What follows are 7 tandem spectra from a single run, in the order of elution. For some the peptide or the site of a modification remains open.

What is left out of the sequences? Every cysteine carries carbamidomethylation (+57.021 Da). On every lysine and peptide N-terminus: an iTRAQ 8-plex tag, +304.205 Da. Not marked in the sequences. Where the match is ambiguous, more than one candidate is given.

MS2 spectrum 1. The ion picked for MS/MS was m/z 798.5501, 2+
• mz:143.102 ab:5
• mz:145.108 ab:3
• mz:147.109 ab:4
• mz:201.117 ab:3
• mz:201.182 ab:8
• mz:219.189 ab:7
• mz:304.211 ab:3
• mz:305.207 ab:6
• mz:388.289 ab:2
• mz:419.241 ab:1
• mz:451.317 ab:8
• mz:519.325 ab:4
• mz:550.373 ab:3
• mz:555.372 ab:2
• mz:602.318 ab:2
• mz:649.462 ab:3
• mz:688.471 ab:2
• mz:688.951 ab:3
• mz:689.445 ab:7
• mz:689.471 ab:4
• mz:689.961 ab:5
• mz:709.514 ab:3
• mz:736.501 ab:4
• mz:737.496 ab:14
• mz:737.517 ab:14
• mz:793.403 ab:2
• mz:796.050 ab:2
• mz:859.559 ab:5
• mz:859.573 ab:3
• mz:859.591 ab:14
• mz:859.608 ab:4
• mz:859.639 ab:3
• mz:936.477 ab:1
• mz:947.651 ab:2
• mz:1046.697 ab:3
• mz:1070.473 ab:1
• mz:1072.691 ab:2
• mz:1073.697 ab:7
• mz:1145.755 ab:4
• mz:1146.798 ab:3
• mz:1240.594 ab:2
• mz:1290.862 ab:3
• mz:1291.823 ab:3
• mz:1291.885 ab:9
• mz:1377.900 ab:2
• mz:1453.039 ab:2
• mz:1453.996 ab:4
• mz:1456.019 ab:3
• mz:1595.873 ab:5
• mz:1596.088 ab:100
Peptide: unknown

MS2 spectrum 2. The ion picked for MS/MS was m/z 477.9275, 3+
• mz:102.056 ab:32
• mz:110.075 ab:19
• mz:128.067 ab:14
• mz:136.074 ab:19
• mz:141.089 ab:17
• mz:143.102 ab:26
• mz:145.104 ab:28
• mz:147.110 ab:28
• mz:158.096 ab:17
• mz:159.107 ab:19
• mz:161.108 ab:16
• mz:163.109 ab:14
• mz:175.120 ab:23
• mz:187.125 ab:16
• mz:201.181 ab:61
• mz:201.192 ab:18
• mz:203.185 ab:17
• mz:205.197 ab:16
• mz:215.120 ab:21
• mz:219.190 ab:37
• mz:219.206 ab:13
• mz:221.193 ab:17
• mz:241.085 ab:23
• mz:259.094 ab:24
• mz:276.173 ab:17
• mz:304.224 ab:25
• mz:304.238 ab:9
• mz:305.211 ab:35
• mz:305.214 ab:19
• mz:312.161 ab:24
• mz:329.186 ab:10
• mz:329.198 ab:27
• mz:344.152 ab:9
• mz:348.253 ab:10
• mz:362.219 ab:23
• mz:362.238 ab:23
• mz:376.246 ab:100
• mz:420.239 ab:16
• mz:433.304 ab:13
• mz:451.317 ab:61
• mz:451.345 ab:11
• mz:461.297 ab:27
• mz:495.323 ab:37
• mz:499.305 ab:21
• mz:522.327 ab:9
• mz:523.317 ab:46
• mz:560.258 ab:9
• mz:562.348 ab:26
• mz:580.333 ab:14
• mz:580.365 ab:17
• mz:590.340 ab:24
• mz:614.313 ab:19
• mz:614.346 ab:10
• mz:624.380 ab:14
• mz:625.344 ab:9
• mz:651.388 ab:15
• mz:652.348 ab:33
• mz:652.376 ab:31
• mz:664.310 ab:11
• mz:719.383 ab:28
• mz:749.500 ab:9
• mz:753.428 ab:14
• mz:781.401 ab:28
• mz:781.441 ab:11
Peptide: AFEEAEK
Match probability: 0.85
Theoretical neutral mass: 1430.7867 Da | Explained intensity: 32%
Explained peaks:
• mz:102.056 ab:32 imm(E)
• mz:110.075 ab:19 ?
• mz:128.067 ab:14 ?
• mz:136.074 ab:19 ?
• mz:141.089 ab:17 ?
• mz:143.102 ab:26 ?
• mz:145.104 ab:28 ?
• mz:147.110 ab:28 ?
• mz:158.096 ab:17 ?
• mz:159.107 ab:19 ?
• mz:161.108 ab:16 ?
• mz:163.109 ab:14 ?
• mz:175.120 ab:23 ?
• mz:187.125 ab:16 ?
• mz:201.181 ab:61 ?
• mz:201.192 ab:18 ?
• mz:203.185 ab:17 ?
• mz:205.197 ab:16 ?
• mz:215.120 ab:21 ?
• mz:219.190 ab:37 ?
• mz:219.206 ab:13 ?
• mz:221.193 ab:17 ?
• mz:241.085 ab:23 ?
• mz:259.094 ab:24 ?
• mz:276.173 ab:17 ?
• mz:304.224 ab:25 ?
• mz:304.238 ab:9 ?
• mz:305.211 ab:35 intact tag
• mz:305.214 ab:19 ?
• mz:312.161 ab:24 ?
• mz:329.186 ab:10 ?
• mz:329.198 ab:27 ?
• mz:344.152 ab:9 ?
• mz:348.253 ab:10 a1
• mz:362.219 ab:23 ?
• mz:362.238 ab:23 ?
• mz:376.246 ab:100 b1
• mz:420.239 ab:16 ?
• mz:433.304 ab:13 y1-H2O
• mz:451.317 ab:61 y1
• mz:451.345 ab:11 ?
• mz:461.297 ab:27 ?
• mz:495.323 ab:37 a2
• mz:499.305 ab:21 ?
• mz:522.327 ab:9 ?
• mz:523.317 ab:46 b2
• mz:560.258 ab:9 ?
• mz:562.348 ab:26 y2-H2O
• mz:580.333 ab:14 ?
• mz:580.365 ab:17 y2
• mz:590.340 ab:24 ?
• mz:614.313 ab:19 ?
• mz:614.346 ab:10 ?
• mz:624.380 ab:14 ?
• mz:625.344 ab:9 ?
• mz:651.388 ab:15 y3
• mz:652.348 ab:33 b3
• mz:652.376 ab:31 ?
• mz:664.310 ab:11 ?
• mz:719.383 ab:28 ?
• mz:749.500 ab:9 ?
• mz:753.428 ab:14 ?
• mz:781.401 ab:28 b4
• mz:781.441 ab:11 ?

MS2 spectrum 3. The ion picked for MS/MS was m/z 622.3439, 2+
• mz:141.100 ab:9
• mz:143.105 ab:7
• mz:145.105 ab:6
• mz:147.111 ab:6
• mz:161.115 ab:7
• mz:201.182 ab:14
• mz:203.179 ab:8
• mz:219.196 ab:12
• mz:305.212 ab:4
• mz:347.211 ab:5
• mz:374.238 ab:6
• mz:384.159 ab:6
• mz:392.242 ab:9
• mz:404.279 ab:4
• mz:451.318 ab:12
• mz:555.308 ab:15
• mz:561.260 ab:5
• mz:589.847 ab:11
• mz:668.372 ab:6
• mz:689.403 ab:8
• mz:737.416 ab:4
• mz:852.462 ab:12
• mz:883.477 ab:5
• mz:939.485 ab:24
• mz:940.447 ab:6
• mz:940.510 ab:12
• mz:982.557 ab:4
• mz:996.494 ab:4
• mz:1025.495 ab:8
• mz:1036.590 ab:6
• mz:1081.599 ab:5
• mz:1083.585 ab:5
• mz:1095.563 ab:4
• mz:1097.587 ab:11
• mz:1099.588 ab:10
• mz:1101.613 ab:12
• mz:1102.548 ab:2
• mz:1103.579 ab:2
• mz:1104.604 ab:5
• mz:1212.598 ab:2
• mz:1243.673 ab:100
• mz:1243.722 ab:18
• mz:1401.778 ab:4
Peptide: SYLSQVSR
Match probability: 0.65
Explained peaks:
• mz:141.100 ab:9 ?
• mz:143.105 ab:7 ?
• mz:145.105 ab:6 ?
• mz:147.111 ab:6 ?
• mz:161.115 ab:7 ?
• mz:201.182 ab:14 ?
• mz:203.179 ab:8 ?
• mz:219.196 ab:12 ?
• mz:305.212 ab:4 intact tag
• mz:347.211 ab:5 ?
• mz:374.238 ab:6 ?
• mz:384.159 ab:6 ?
• mz:392.242 ab:9 b1
• mz:404.279 ab:4 ?
• mz:451.318 ab:12 ?
• mz:555.308 ab:15 b2
• mz:561.260 ab:5 ?
• mz:589.847 ab:11 ?
• mz:668.372 ab:6 ?
• mz:689.403 ab:8 y6
• mz:737.416 ab:4 b4-H2O
• mz:852.462 ab:12 y7
• mz:883.477 ab:5 b5
• mz:939.485 ab:24 ?
• mz:940.447 ab:6 ?
• mz:940.510 ab:12 ?
• mz:982.557 ab:4 b6
• mz:996.494 ab:4 ?
• mz:1025.495 ab:8 ?
• mz:1036.590 ab:6 ?
• mz:1081.599 ab:5 ?
• mz:1083.585 ab:5 ?
• mz:1095.563 ab:4 ?
• mz:1097.587 ab:11 ?
• mz:1099.588 ab:10 ?
• mz:1101.613 ab:12 ?
• mz:1102.548 ab:2 ?
• mz:1103.579 ab:2 ?
• mz:1104.604 ab:5 ?
• mz:1212.598 ab:2 ?
• mz:1243.673 ab:100 ?
• mz:1243.722 ab:18 ?
• mz:1401.778 ab:4 ?

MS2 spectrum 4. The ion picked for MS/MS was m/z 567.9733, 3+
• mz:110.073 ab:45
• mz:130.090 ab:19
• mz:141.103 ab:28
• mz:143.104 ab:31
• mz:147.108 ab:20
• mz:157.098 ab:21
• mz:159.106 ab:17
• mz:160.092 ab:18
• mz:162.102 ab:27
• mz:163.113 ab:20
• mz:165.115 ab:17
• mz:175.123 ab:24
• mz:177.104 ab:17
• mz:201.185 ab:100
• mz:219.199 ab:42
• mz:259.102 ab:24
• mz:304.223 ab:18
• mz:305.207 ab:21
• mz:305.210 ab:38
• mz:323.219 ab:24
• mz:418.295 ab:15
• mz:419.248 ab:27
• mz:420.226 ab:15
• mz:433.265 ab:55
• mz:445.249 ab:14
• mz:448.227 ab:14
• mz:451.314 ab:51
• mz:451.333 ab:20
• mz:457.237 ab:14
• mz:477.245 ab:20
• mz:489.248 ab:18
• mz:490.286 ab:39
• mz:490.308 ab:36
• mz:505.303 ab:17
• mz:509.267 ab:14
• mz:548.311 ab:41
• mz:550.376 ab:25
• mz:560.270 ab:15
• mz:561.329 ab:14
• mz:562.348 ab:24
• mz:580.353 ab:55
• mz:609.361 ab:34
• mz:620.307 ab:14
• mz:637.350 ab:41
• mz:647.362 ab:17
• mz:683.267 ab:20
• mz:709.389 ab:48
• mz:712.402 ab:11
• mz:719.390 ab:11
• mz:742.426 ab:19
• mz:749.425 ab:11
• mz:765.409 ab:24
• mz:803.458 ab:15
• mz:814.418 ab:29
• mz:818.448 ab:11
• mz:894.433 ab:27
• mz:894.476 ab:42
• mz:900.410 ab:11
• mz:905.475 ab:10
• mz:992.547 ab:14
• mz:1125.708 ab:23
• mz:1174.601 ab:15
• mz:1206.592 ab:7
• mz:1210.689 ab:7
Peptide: QGFQEVEEK
Match probability: 0.95
Theoretical neutral mass: 1700.9195 Da | Explained intensity: 25%
Explained peaks:
• mz:110.073 ab:45 ?
• mz:130.090 ab:19 ?
• mz:141.103 ab:28 ?
• mz:143.104 ab:31 ?
• mz:147.108 ab:20 ?
• mz:157.098 ab:21 ?
• mz:159.106 ab:17 ?
• mz:160.092 ab:18 ?
• mz:162.102 ab:27 ?
• mz:163.113 ab:20 ?
• mz:165.115 ab:17 ?
• mz:175.123 ab:24 ?
• mz:177.104 ab:17 ?
• mz:201.185 ab:100 ?
• mz:219.199 ab:42 ?
• mz:259.102 ab:24 ?
• mz:304.223 ab:18 ?
• mz:305.207 ab:21 intact tag
• mz:305.210 ab:38 ?
• mz:323.219 ab:24 ?
• mz:418.295 ab:15 ?
• mz:419.248 ab:27 ?
• mz:420.226 ab:15 ?
• mz:433.265 ab:55 b1
• mz:445.249 ab:14 ?
• mz:448.227 ab:14 ?
• mz:451.314 ab:51 y1
• mz:451.333 ab:20 ?
• mz:457.237 ab:14 ?
• mz:477.245 ab:20 ?
• mz:489.248 ab:18 ?
• mz:490.286 ab:39 b2
• mz:490.308 ab:36 ?
• mz:505.303 ab:17 ?
• mz:509.267 ab:14 ?
• mz:548.311 ab:41 ?
• mz:550.376 ab:25 ?
• mz:560.270 ab:15 ?
• mz:561.329 ab:14 ?
• mz:562.348 ab:24 y2-H2O
• mz:580.353 ab:55 y2
• mz:609.361 ab:34 a3
• mz:620.307 ab:14 ?
• mz:637.350 ab:41 b3
• mz:647.362 ab:17 ?
• mz:683.267 ab:20 ?
• mz:709.389 ab:48 y3
• mz:712.402 ab:11 ?
• mz:719.390 ab:11 ?
• mz:742.426 ab:19 ?
• mz:749.425 ab:11 ?
• mz:765.409 ab:24 b4
• mz:803.458 ab:15 ?
• mz:814.418 ab:29 ?
• mz:818.448 ab:11 ?
• mz:894.433 ab:27 ?
• mz:894.476 ab:42 ?
• mz:900.410 ab:11 ?
• mz:905.475 ab:10 ?
• mz:992.547 ab:14 ?
• mz:1125.708 ab:23 ?
• mz:1174.601 ab:15 ?
• mz:1206.592 ab:7 ?
• mz:1210.689 ab:7 ?

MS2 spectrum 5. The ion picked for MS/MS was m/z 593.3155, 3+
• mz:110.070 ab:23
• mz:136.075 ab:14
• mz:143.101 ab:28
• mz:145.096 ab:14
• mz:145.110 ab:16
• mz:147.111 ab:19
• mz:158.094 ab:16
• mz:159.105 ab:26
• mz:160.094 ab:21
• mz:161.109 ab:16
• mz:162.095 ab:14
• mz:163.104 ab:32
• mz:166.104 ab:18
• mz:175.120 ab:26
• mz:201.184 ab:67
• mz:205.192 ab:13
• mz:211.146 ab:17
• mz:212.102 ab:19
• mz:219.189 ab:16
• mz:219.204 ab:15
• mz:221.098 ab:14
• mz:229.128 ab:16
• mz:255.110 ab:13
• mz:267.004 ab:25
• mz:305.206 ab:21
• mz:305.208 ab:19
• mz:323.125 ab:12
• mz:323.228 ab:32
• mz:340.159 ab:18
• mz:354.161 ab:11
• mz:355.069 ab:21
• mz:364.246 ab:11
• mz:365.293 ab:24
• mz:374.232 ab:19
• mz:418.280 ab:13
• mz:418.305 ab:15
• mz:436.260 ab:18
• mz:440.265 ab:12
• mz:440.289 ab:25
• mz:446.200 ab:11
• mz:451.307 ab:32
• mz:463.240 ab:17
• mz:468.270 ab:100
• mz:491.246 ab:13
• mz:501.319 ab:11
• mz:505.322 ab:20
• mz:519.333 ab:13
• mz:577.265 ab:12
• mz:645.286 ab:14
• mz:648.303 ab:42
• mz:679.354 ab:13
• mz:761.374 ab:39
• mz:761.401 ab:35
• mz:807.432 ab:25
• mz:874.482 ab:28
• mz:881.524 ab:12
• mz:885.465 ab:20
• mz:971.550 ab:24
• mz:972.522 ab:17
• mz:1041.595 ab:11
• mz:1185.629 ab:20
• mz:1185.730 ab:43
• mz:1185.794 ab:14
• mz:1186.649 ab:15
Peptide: YPNQPLIANSNSR
Match probability: 0.95
Theoretical neutral mass: 1776.9426 Da | Explained intensity: 24%
Explained peaks:
• mz:110.070 ab:23 ?
• mz:136.075 ab:14 imm(Y)
• mz:143.101 ab:28 ?
• mz:145.096 ab:14 ?
• mz:145.110 ab:16 ?
• mz:147.111 ab:19 ?
• mz:158.094 ab:16 y1-NH3
• mz:159.105 ab:26 ?
• mz:160.094 ab:21 ?
• mz:161.109 ab:16 ?
• mz:162.095 ab:14 ?
• mz:163.104 ab:32 ?
• mz:166.104 ab:18 ?
• mz:175.120 ab:26 y1
• mz:201.184 ab:67 ?
• mz:205.192 ab:13 ?
• mz:211.146 ab:17 ?
• mz:212.102 ab:19 ?
• mz:219.189 ab:16 ?
• mz:219.204 ab:15 ?
• mz:221.098 ab:14 ?
• mz:229.128 ab:16 ?
• mz:255.110 ab:13 ?
• mz:267.004 ab:25 ?
• mz:305.206 ab:21 ?
• mz:305.208 ab:19 ?
• mz:323.125 ab:12 ?
• mz:323.228 ab:32 ?
• mz:340.159 ab:18 ?
• mz:354.161 ab:11 ?
• mz:355.069 ab:21 ?
• mz:364.246 ab:11 ?
• mz:365.293 ab:24 ?
• mz:374.232 ab:19 ?
• mz:418.280 ab:13 ?
• mz:418.305 ab:15 ?
• mz:436.260 ab:18 ?
• mz:440.265 ab:12 ?
• mz:440.289 ab:25 a1
• mz:446.200 ab:11 y4-NH3
• mz:451.307 ab:32 ?
• mz:463.240 ab:17 ?
• mz:468.270 ab:100 b1
• mz:491.246 ab:13 ?
• mz:501.319 ab:11 ?
• mz:505.322 ab:20 ?
• mz:519.333 ab:13 ?
• mz:577.265 ab:12 y5
• mz:645.286 ab:14 ?
• mz:648.303 ab:42 y6
• mz:679.354 ab:13 ?
• mz:761.374 ab:39 ?
• mz:761.401 ab:35 y7
• mz:807.432 ab:25 b4
• mz:874.482 ab:28 y8
• mz:881.524 ab:12 ?
• mz:885.465 ab:20 ?
• mz:971.550 ab:24 ?
• mz:972.522 ab:17 ?
• mz:1041.595 ab:11 ?
• mz:1185.629 ab:20 ?
• mz:1185.730 ab:43 ?
• mz:1185.794 ab:14 ?
• mz:1186.649 ab:15 ?

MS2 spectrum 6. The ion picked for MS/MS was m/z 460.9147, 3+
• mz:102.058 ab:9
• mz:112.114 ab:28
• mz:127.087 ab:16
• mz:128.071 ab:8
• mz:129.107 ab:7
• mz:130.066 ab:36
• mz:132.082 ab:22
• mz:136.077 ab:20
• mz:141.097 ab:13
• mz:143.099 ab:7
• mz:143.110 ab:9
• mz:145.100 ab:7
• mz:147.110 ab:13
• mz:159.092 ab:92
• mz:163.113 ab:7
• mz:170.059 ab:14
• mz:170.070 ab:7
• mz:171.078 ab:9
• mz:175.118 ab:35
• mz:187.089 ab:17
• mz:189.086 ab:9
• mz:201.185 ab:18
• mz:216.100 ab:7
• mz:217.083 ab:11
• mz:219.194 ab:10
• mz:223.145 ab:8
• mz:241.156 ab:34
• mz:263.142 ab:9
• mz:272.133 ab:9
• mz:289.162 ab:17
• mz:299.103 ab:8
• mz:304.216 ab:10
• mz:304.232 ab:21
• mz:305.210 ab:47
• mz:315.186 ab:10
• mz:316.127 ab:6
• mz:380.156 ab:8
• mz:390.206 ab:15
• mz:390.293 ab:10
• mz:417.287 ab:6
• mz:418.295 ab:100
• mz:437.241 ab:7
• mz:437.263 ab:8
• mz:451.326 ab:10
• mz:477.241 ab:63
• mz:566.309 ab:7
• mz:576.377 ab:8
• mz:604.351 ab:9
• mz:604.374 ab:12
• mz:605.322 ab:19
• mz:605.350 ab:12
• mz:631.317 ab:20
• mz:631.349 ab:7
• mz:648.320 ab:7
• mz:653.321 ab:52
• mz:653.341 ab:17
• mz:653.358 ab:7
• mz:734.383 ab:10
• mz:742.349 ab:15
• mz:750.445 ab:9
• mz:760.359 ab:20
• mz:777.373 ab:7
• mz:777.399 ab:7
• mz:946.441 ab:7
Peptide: unassigned

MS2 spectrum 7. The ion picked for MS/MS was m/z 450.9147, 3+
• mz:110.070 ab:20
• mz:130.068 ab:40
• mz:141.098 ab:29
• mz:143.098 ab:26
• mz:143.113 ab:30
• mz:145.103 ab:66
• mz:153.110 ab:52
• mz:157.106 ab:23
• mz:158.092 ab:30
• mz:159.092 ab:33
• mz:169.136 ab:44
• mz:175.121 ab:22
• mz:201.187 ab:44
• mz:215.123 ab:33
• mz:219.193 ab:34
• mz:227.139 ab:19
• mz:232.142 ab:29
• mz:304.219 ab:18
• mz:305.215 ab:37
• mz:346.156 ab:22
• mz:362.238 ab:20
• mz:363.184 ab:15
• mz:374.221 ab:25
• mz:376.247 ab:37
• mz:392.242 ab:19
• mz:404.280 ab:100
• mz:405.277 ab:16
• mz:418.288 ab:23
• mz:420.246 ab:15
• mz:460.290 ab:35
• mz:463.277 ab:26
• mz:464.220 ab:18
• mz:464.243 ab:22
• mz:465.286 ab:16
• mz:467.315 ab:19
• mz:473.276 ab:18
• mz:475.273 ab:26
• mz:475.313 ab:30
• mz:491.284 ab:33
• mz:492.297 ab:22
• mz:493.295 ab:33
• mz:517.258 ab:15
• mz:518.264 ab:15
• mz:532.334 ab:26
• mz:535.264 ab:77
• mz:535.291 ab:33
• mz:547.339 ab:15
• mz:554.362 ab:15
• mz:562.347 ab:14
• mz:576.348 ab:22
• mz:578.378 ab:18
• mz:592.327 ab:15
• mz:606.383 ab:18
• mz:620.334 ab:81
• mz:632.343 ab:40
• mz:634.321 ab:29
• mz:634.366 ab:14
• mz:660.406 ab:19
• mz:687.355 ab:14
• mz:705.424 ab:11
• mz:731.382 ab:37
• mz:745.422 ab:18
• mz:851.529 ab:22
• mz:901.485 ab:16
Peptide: WEPVATMGR
Match probability: 0.90
Theoretical neutral mass: 1349.7069 Da | Explained intensity: 25% | Source protein: Rubisco accumulation factor 1 C-terminal domain-containing protein (Ahy_B02g061305, A0A445AKK3)
Explained peaks:
• mz:110.070 ab:20 ?
• mz:130.068 ab:40 ?
• mz:141.098 ab:29 ?
• mz:143.098 ab:26 ?
• mz:143.113 ab:30 ?
• mz:145.103 ab:66 ?
• mz:153.110 ab:52 ?
• mz:157.106 ab:23 ?
• mz:158.092 ab:30 y1-NH3
• mz:159.092 ab:33 imm(W)
• mz:169.136 ab:44 ?
• mz:175.121 ab:22 y1
• mz:201.187 ab:44 ?
• mz:215.123 ab:33 ?
• mz:219.193 ab:34 ?
• mz:227.139 ab:19 ?
• mz:232.142 ab:29 y2
• mz:304.219 ab:18 ?
• mz:305.215 ab:37 intact tag
• mz:346.156 ab:22 y3-NH3
• mz:362.238 ab:20 ?
• mz:363.184 ab:15 y3
• mz:374.221 ab:25 ?
• mz:376.247 ab:37 ?
• mz:392.242 ab:19 ?
• mz:404.280 ab:100 ?
• mz:405.277 ab:16 ?
• mz:418.288 ab:23 ?
• mz:420.246 ab:15 ?
• mz:460.290 ab:35 ?
• mz:463.277 ab:26 ?
• mz:464.220 ab:18 y4
• mz:464.243 ab:22 ?
• mz:465.286 ab:16 ?
• mz:467.315 ab:19 ?
• mz:473.276 ab:18 ?
• mz:475.273 ab:26 ?
• mz:475.313 ab:30 ?
• mz:491.284 ab:33 b1
• mz:492.297 ab:22 ?
• mz:493.295 ab:33 ?
• mz:517.258 ab:15 y5-H2O
• mz:518.264 ab:15 ?
• mz:532.334 ab:26 ?
• mz:535.264 ab:77 y5
• mz:535.291 ab:33 ?
• mz:547.339 ab:15 ?
• mz:554.362 ab:15 ?
• mz:562.347 ab:14 ?
• mz:576.348 ab:22 ?
• mz:578.378 ab:18 ?
• mz:592.327 ab:15 ?
• mz:606.383 ab:18 ?
• mz:620.334 ab:81 b2
• mz:632.343 ab:40 ?
• mz:634.321 ab:29 ?
• mz:634.366 ab:14 ?
• mz:660.406 ab:19 ?
• mz:687.355 ab:14 ?
• mz:705.424 ab:11 ?
• mz:731.382 ab:37 y7
• mz:745.422 ab:18 ?
• mz:851.529 ab:22 ?
• mz:901.485 ab:16 ?

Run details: Species of origin: Arachis hypogaea. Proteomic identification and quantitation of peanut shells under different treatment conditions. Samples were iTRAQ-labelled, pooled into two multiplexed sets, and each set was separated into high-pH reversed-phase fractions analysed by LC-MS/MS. Conditions of this sample: run type: fraction series; material: shell; extract: high-pH reversed-phase peptide fraction; itraq channels: mixed treatment conditions. Proteolysis: trypsin. The instrument used was TripleTOF 5600.